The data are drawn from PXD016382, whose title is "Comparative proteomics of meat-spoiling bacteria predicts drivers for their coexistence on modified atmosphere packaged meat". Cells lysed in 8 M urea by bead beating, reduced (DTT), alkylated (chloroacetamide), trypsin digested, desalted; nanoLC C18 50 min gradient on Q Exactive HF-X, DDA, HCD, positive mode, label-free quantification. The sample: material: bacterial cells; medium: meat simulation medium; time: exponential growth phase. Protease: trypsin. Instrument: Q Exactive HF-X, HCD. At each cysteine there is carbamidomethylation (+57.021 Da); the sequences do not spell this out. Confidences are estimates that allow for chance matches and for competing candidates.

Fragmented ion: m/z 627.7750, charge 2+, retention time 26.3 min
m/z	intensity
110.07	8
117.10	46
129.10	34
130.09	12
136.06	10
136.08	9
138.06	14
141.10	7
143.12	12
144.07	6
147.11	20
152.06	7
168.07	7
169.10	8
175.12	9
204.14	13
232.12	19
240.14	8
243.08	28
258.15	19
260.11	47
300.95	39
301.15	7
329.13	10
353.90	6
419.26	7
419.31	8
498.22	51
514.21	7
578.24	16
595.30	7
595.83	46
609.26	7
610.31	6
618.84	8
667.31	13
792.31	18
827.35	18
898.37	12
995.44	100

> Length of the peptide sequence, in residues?
11 residues in total.

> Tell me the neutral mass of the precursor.
First m/z − 1.00728, then × 2: 1253.535 Da.

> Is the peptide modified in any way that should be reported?
Nope.

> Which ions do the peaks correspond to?
y1 +K: 147.11
y2 +G: 204.14
y6: 667.31
y7 +C: 827.35
y8 +A: 898.37
y9 +P: 995.44
y9++: 498.22
y10++ +C: 578.24
b2 +VC: 260.11
y1-H2O: 129.10
y1-NH3: 130.09
y3-H2O: 301.15
a2: 232.12
int PA-CO: 141.10
int PA: 169.10
int CPA: 329.13
immonium Y: 136.08

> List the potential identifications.
- VCPACGQYDGK (0.99)

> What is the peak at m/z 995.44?
Assignment for m/z 995.44: y9, i.e. the last 9 residues (PACGQYDGK), charge 1+.